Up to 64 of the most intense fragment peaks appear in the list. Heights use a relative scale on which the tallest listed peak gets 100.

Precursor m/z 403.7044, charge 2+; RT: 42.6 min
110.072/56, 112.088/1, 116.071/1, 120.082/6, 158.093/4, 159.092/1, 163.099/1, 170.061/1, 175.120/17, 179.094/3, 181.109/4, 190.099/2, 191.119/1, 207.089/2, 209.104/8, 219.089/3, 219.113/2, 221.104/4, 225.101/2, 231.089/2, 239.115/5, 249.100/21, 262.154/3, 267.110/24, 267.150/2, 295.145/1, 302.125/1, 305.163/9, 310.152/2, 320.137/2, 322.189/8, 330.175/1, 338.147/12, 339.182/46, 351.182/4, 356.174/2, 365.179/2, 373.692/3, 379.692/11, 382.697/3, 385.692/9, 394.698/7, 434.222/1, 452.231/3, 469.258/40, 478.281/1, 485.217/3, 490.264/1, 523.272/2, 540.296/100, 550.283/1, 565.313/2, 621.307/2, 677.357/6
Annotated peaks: 175.120: y1, 322.189: y2, 469.258: y3, 540.296: y4, 677.357: y5, 339.182: y5++, 267.110: b2, 338.147: b3, 485.217: b4, 158.093: y1-NH3, 305.163: y2-NH3, 452.231: y3-NH3, 523.272: y4-NH3, 249.100: b2-H2O, 320.137: b3-H2O, 239.115: a2, 310.152: a3, 394.698: p-H2O++, 181.109: int(HA-CO), 191.119: int(AF-CO), 209.104: int(HA), 219.113: int(AF), 267.150: int(FF-CO), 295.145: int(FF), 356.174: int(HAF), 110.072: imm. H, 112.088: imm. R-NH3, 120.082: imm. F
Peptide matches:
#1 (+42.01)-SHAFFR - 99%
PTMs: acetylation on the N-terminus
Chemical formula: C38H51N11O9
Theoretical neutral mass: 805.3871 Da
Bond coverage: 5 of 5

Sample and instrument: Material from Homo sapiens was analysed. Acquired with HCD fragmentation.